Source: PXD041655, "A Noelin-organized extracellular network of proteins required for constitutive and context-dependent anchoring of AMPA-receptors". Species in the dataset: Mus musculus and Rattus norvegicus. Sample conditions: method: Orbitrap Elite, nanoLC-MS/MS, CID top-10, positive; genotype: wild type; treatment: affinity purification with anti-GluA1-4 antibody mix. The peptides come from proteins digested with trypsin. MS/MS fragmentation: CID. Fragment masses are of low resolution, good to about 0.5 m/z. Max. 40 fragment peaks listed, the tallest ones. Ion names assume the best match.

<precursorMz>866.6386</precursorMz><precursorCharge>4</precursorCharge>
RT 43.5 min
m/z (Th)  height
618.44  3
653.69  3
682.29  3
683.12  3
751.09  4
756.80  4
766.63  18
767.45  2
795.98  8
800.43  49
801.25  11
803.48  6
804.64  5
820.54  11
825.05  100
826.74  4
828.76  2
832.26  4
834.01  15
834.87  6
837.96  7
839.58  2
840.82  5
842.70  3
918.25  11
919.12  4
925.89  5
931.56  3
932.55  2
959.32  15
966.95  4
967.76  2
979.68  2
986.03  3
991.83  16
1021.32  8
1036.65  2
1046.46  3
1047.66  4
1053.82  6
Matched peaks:
751.09,b7
766.63,b15++ or y15++
918.25,y17++ or b18-H3PO4++
Possible identities:
#1 APHWTSASLTEAAAHPHS[+79.9663]PEMKDQGGAGEGLSR (60%)
#2 APHWTSAS[+79.9663]LTEAAAHPHSPEMKDQGGAGEGLSR (10%)
#3 APHWTS[+79.9663]ASLTEAAAHPHSPEMKDQGGAGEGLSR (5%)
The peaks do not settle the modification site.